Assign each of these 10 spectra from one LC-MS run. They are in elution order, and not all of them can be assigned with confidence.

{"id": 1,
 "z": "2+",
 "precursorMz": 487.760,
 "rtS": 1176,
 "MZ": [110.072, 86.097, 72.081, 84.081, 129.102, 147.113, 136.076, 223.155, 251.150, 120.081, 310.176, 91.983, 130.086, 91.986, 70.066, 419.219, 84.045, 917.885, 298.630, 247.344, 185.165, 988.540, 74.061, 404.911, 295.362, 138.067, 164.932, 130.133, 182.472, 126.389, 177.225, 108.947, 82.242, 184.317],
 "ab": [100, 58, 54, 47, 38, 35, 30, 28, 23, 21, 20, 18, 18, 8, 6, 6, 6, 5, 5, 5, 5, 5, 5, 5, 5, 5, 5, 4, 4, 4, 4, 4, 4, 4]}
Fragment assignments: nothing assigned
Matches: no confident match

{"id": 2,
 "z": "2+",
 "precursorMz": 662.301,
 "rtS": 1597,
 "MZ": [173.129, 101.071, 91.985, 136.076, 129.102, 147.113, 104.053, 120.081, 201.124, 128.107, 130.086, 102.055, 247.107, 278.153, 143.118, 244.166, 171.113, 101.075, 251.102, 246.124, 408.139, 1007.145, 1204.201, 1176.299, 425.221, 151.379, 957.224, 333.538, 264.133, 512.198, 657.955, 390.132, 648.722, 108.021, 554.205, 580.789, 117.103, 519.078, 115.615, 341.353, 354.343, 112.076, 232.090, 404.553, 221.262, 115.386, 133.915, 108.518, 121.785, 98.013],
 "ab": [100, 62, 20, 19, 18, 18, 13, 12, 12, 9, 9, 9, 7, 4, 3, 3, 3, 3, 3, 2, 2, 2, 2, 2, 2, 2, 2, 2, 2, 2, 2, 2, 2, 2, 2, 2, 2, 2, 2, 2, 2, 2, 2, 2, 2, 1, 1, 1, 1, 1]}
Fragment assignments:
  101.071 imm. Q
  102.055 imm. E
  104.053 imm. M
  120.081 imm. F
  129.102 y1-H2O
  130.086 y1-NH3
  136.076 imm. Y
  147.113 y1
  173.129 a2
  201.124 b2
  278.153 y2
  390.132 internal YED-H2O
  408.139 internal YED
  425.221 y3
Matches:
  TVQYEDYFMK | tentative

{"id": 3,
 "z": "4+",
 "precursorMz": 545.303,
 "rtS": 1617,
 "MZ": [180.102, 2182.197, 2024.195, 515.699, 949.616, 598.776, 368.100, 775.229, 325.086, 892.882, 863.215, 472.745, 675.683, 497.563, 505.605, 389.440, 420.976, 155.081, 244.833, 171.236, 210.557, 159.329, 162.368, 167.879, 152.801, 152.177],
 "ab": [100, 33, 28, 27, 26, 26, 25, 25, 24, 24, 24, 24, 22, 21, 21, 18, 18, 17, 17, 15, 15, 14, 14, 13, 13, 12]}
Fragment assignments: nothing assigned
Matches: unknown

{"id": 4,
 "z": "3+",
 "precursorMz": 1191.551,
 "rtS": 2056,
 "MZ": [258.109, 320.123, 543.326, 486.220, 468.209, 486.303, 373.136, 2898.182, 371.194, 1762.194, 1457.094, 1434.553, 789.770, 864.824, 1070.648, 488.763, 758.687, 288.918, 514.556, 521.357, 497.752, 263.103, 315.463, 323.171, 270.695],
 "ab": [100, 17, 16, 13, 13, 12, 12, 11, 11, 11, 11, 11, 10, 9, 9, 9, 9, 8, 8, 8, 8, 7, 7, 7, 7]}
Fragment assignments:
  258.109 b3
  263.103 internal DF
  320.123 internal DFG
  371.194 b4
  468.209 b5-H2O
  486.220 b5
  486.303 y4
  543.326 y5
Matches:
  AGELDFGIVQSDWQYHGYNGTSEFAEQGPNKK | tentative

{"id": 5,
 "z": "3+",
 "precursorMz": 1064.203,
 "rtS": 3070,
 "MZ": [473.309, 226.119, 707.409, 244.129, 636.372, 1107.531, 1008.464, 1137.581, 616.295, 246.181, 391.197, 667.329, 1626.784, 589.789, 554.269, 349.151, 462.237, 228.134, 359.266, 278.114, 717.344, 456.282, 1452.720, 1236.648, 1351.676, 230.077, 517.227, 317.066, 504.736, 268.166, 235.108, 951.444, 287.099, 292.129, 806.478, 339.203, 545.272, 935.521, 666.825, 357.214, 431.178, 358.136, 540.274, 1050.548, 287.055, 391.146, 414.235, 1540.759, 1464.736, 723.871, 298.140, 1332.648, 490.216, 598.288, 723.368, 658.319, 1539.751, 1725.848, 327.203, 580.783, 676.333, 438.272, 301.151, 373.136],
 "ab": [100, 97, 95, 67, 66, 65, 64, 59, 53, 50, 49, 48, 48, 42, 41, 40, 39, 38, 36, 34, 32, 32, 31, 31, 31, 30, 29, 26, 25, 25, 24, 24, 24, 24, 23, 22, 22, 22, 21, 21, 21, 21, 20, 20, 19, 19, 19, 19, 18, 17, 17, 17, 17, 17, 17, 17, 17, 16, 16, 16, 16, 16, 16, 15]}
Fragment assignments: nothing assigned
Matches: none found
Several fragments fit a peptide of similar m/z: GTDKDVTSFGVAATLVSSTDVSDEVAYNLVK/3 at m/z 1063.53, with y2 246.181, y3 359.266, y4 473.309, b5 517.227, b6 616.295, y5 636.372, y6 707.409, b7 717.344, y7 806.478, y8 935.521, b9 951.444, b10 1008.464, y9 1050.548, b11 1107.531, y10 1137.581, y11 1236.648, y12 1351.676, y13 1452.720, y14 1539.751, y15 1626.784, y16 1725.848

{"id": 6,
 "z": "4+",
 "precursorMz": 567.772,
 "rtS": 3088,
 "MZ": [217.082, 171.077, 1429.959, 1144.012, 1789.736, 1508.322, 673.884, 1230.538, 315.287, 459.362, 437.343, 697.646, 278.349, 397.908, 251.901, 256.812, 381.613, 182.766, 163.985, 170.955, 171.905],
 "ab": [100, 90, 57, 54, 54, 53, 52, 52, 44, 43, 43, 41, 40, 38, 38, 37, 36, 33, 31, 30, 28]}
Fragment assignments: nothing assigned
Matches: no confident match

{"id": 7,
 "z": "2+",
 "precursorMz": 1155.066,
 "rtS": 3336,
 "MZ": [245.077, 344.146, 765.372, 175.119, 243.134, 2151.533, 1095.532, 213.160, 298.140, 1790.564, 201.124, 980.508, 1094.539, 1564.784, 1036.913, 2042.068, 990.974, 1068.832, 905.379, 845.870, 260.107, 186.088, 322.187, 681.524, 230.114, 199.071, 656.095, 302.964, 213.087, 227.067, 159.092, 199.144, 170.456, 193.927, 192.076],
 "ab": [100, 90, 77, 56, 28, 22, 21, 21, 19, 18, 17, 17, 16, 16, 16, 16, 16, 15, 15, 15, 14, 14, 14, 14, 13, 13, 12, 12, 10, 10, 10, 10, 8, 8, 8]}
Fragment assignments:
  175.119 y1
  186.088 internal QG
  201.124 internal TV
  213.160 internal VI
  227.067 b2-H2O
  243.134 internal IE
  245.077 b2
  260.107 internal MQ
  322.187 y2
  344.146 b3
  765.372 y6
  1094.539 y9
Matches:
  EDVIEMQGTVLDTLPNTMFR | good
Mods: none
Share of listed intensity explained: 59%
Organism: Vibrio anguillarum
Residues whose order the peaks leave open: E1-D2, I4-L11, D12-L14, P15-M18

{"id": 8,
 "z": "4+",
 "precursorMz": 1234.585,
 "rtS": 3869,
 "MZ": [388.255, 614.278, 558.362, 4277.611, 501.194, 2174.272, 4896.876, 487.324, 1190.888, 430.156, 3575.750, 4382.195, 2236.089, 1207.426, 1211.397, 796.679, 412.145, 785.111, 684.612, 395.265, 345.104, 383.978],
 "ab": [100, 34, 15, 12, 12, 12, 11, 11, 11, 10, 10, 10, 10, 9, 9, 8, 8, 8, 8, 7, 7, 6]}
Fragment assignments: nothing assigned
Matches: unidentified

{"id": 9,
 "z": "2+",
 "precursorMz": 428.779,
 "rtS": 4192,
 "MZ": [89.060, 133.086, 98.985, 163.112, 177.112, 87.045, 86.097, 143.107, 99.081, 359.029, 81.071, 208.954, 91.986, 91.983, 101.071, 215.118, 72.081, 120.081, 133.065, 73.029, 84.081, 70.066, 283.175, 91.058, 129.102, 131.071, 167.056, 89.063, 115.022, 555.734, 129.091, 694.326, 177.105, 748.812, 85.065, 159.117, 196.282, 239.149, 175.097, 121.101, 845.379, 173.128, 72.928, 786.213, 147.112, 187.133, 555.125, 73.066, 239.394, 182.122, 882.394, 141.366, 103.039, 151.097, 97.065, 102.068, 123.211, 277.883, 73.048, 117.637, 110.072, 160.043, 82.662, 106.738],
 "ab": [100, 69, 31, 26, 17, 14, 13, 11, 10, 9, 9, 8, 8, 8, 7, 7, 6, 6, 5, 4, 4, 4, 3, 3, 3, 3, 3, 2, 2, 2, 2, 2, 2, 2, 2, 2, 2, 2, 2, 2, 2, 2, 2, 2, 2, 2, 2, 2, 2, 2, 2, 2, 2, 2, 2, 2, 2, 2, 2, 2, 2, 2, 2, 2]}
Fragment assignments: nothing assigned
Matches: no peptide assigned

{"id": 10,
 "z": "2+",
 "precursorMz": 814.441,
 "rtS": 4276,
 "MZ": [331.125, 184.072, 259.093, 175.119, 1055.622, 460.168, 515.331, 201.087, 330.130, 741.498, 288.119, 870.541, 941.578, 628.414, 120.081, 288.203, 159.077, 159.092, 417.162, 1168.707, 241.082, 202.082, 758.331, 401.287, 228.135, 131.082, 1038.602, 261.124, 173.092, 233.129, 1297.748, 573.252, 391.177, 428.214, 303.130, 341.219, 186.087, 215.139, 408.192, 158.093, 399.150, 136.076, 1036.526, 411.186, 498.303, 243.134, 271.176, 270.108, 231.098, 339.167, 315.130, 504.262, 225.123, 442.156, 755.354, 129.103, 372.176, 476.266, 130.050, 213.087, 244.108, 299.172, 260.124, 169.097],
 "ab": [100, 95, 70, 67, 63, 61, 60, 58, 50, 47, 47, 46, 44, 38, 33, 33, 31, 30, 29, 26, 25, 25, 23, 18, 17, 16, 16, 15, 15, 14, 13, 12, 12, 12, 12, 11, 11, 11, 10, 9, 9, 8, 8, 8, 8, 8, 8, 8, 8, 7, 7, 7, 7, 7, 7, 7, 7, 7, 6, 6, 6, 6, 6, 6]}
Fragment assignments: nothing assigned
Matches: none found

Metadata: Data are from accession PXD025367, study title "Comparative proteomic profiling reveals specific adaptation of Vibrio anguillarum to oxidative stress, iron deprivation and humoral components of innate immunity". The sample analysed here came from Vibrio anguillarum. The study examines how the fish pathogen Vibrio anguillarum adapts its proteome to conditions mimicking vibriosis: growth phase, oxidative stress, iron limitation and exposure to salmon serum (complement). Cell pellets and secretomes were profiled by label-free proteomics. For digestion, trypsin was used. Spectra from Q Exactive, fragmentation method HCD.